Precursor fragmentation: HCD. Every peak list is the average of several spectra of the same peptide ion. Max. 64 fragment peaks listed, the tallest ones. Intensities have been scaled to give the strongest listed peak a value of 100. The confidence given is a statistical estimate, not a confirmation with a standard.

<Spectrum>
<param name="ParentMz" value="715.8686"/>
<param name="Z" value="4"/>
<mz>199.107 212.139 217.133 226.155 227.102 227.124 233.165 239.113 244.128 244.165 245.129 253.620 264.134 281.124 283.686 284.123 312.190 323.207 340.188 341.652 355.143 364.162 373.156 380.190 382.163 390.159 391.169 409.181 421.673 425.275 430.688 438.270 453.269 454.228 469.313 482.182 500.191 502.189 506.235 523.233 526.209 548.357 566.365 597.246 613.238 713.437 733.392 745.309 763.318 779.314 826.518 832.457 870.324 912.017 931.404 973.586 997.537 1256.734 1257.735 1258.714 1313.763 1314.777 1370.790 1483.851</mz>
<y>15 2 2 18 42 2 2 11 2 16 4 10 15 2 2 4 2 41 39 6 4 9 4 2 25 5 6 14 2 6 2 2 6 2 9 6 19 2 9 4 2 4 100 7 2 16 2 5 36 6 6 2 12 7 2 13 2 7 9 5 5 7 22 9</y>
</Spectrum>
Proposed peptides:
- THTC[Carbamidomethyl]PP[Oxidation]C[Carbamidomethyl]PAPELLGGPSVFLFPPKPK, low, 55%
- THTC[Carbamidomethyl]P[Oxidation]PC[Carbamidomethyl]PAPELLGGPSVFLFPPKPK, low, 40%
The peaks do not settle the modification site.
Peak identities under the best match:
244.17: y2
469.31: y4
566.37: y5
283.69: y5++
713.44: y6
826.52: y7
973.59: y8
1256.73: y11
1313.76: y12
1370.79: y13
1483.85: y14
912.02: y17++
239.11: b2
500.19: b4
597.25: b5
870.32: b7
226.16: y2-H2O
482.18: b4-H2O
199.11: int PE-CO
217.13: int FP-CO
227.10: int PE
245.13: int FP
323.21: int PPK
340.19: int PEL
453.27: int PELL
1257.74: y11 isotope
1314.78: y12 isotope